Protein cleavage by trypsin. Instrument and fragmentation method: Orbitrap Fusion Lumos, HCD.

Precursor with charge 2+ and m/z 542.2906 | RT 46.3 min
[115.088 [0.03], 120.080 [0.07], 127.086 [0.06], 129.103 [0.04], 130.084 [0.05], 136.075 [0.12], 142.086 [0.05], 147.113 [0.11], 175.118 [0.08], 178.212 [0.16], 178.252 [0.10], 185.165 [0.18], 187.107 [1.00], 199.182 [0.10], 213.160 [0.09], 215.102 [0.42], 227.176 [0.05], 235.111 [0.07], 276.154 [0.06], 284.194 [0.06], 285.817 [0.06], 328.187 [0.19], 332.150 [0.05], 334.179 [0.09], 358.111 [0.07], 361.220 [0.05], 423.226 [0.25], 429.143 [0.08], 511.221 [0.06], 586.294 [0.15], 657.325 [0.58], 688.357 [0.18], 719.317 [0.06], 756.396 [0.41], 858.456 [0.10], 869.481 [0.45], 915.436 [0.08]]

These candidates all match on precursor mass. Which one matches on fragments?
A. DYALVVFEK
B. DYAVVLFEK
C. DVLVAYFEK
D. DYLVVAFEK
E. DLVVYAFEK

DVLVAYFEK, candidate C. Ion matches (b and y): 3 for A, 3 for B, 9 for C, 3 for D and 6 for E.

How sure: 0.99
Peaks accounted for: [(187.107, "a2"), (657.325, "y5"), (869.481, "y7"), (215.102, "b2"), (756.396, "y6"), (423.226, "y3"), (328.187, "b3"), (185.165, "internal VL-28"), (586.294, "y4"), (136.075, "imm Y"), (147.113, "y1"), (213.160, "internal VL"), (334.179, "internal VAY"), (120.080, "imm F"), (276.154, "y2"), (511.221, "internal AYFE"), (129.103, "y1-18")]